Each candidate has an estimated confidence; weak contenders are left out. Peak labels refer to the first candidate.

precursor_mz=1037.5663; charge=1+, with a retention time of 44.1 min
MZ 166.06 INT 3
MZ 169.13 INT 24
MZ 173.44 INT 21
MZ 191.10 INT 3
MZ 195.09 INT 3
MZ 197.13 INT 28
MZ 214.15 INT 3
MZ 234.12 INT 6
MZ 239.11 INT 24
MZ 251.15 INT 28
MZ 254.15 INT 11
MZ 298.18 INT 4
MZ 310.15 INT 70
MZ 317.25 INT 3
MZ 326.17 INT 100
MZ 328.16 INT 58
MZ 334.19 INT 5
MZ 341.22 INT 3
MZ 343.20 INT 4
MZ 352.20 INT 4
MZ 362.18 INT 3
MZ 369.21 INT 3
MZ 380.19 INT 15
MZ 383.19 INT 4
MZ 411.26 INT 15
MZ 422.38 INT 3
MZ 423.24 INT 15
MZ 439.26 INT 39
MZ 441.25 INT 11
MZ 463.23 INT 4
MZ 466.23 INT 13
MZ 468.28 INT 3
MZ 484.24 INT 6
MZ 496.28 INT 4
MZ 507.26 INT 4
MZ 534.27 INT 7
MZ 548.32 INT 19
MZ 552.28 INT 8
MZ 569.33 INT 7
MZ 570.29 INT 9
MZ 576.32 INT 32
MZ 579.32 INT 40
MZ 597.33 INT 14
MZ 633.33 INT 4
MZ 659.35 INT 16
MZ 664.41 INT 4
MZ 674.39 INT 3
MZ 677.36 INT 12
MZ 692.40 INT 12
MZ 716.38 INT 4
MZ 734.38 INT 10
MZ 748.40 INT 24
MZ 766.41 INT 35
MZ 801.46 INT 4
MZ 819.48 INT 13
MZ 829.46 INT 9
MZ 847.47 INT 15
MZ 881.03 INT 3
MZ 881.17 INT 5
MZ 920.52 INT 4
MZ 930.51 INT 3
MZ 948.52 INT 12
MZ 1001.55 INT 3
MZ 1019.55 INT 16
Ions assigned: 191.10 -> y2; 310.15 -> y3-H2O; 326.17 -> internal-PVE; 328.16 -> y3; 334.19 -> internal-IHT-H2O; 341.22 -> a4; 352.20 -> internal-IHT; 362.18 -> internal-EIH-H2O; 369.21 -> b4; 380.19 -> internal-EIH; 411.26 -> internal-TIPV; 423.24 -> y4-H2O; 439.26 -> internal-IPVE; 441.25 -> y4; 468.28 -> b5; 552.28 -> y5-H2O; 569.33 -> a6; 570.29 -> y5; 576.32 -> internal-PVEIH; 579.32 -> b6-H2O; 597.33 -> b6; 677.36 -> internal-PVEIHT; 692.40 -> b7-H2O; 748.40 -> y7-H2O; 766.41 -> y7; 819.48 -> a8; 829.46 -> b8-H2O; 847.47 -> b8; 930.51 -> b9-H2O; 948.52 -> b9; 1019.55 -> prec-H2O
Interpretation: GTIPVEIHTA
P(correct): 99%
Also possible: none in contention
Mods: none
Monoisotopic mass: 1036.5553 Da
Error: +3.6 ppm
Backbone bonds with an ion: 7 of 9
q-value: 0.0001
Protein match: Fibrocystin-L (PKHD1L1, Q86WI1)
Position in protein: 3926-3935
Taxon: Homo sapiens
Measured neutral mass: 1036.559 Da
Stretches of unproven order: G1-I3

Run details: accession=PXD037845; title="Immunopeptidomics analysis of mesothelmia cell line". The material is from Homo sapiens. The peptides were analyzed without enzymatic digestion. Instrument: Orbitrap Fusion.